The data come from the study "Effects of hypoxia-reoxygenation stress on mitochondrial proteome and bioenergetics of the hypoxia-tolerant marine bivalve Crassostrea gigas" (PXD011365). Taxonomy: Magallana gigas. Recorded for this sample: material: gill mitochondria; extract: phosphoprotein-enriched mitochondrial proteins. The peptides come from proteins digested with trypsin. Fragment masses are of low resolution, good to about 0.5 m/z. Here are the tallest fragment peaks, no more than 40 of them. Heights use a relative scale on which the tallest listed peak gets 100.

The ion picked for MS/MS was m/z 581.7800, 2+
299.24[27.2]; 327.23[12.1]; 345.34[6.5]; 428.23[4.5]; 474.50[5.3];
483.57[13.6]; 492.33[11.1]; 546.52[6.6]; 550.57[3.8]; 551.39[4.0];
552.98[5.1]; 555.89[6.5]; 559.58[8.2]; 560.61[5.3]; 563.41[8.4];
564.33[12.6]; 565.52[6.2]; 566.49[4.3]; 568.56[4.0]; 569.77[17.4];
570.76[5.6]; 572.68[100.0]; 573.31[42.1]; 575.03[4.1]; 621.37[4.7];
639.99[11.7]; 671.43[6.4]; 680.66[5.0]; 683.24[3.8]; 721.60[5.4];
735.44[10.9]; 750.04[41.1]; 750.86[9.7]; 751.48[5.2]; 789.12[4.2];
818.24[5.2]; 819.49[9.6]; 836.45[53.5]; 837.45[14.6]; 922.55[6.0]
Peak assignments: 345.34 y3, 492.33 y4, 621.37 y5, 735.44 y6, 836.45 y7, 327.23 b2, 428.23 b3, 671.43 b5, 819.49 y7-17, 299.24 a2, 572.68 parent-18^2+, 837.45 y7 M+1
Assignment: YYTNEFGIR
Est. probability: 99%
Not ruled out: -
PTMs: none
Formula: C54H75N13O16
Calculated mass: 1161.5455 Da
Backbone bonds with an ion: 5 of 8
Precursor neutral mass: 1161.545 Da